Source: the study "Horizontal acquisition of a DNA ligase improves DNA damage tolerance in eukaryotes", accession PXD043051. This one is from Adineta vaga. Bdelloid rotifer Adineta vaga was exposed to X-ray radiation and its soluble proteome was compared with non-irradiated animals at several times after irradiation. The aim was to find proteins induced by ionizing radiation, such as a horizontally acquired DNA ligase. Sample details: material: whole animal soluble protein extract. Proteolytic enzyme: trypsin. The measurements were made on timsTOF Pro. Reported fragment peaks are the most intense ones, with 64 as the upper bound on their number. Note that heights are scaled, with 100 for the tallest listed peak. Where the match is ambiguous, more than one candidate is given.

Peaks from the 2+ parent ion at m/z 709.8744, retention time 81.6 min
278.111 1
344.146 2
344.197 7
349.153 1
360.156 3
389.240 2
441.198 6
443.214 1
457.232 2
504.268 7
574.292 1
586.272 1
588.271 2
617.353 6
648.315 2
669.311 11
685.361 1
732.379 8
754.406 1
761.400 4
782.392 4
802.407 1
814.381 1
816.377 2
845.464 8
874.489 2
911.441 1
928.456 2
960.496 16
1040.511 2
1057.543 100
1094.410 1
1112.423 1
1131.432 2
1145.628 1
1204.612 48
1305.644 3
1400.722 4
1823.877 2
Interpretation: LTFPDLDIDIEK
Reliability: 0.50
Alternative assignments: LTFPDLDLDIEK 0.50
Leucine and isoleucine cannot be told apart here.
Precursor neutral mass: 1417.734 Da
Peak assignments (top candidate):
278.111 1 none
344.146 2 internal-DLD
344.197 7 b3-H2O
349.153 1 none
360.156 3 internal-FPD
389.240 2 y3
441.198 6 internal-PDLD
443.214 1 none
457.232 2 internal-DLDI
504.268 7 y4
574.292 1 b5
586.272 1 none
588.271 2 none
617.353 6 y5
648.315 2 none
669.311 11 internal-PDLDID
685.361 1 none
732.379 8 y6
754.406 1 none
761.400 4 none
782.392 4 none
802.407 1 b7
814.381 1 none
816.377 2 none
845.464 8 y7
874.489 2 none
911.441 1 none
928.456 2 none
960.496 16 y8
1040.511 2 y9-NH3
1057.543 100 y9
1094.410 1 none
1112.423 1 none
1131.432 2 none
1145.628 1 none
1204.612 48 y10
1305.644 3 none
1400.722 4 none
1823.877 2 none